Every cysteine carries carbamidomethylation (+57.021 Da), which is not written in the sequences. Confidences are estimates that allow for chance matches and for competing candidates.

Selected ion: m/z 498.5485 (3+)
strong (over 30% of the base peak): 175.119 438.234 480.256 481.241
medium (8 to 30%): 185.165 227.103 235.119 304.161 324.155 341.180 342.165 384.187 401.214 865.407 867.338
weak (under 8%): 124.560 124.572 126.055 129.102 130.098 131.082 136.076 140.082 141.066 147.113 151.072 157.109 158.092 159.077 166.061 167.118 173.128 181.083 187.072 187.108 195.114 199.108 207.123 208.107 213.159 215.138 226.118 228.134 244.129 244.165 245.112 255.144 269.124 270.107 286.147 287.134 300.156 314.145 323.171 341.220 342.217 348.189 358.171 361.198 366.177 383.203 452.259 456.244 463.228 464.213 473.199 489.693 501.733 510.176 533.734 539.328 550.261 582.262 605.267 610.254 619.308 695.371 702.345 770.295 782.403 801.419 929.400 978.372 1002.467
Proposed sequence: ASGDPHYM[Oxidation]SLDER
Confidence in the match: 99%
Runners-up: n/a
Calculated monoisotopic mass: 1492.6253 Da | Precursor error: -1.1 ppm | Cleavages seen: 7 of 12 | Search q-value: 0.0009 | Source protein: Mucin-2 (Fcgbpl1, E9PVG8) | Species: Mus musculus | Observed mass: 1492.624 Da
Annotated peaks: [(131.082, "a2"), (136.076, "immonium Y"), (141.066, "b2-H2O"), (157.109, "y1-H2O"), (158.092, "y1-NH3"), (159.077, "b2"), (175.119, "y1"), (270.107, "internal-GDP"), (286.147, "y2-H2O"), (287.134, "y2-NH3"), (304.161, "y2"), (501.733, "y8-CH4SO^2"), (533.734, "y8^2"), (550.261, "y9-CH4SO^2"), (582.262, "y9^2"), (619.308, "y5"), (702.345, "y6-CH4SO"), (865.407, "y7-CH4SO"), (929.400, "y7"), (1002.467, "y8-CH4SO")]

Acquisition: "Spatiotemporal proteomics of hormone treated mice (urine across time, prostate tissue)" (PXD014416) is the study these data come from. The sample was sourced from Mus musculus. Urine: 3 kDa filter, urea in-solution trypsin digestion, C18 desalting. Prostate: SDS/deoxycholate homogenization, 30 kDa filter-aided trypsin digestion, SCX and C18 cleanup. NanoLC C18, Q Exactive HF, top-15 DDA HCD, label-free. Sample details: material: prostate; treatment: untreated; time: 8 weeks. Digestion protease: trypsin. Ions fragmented via HCD.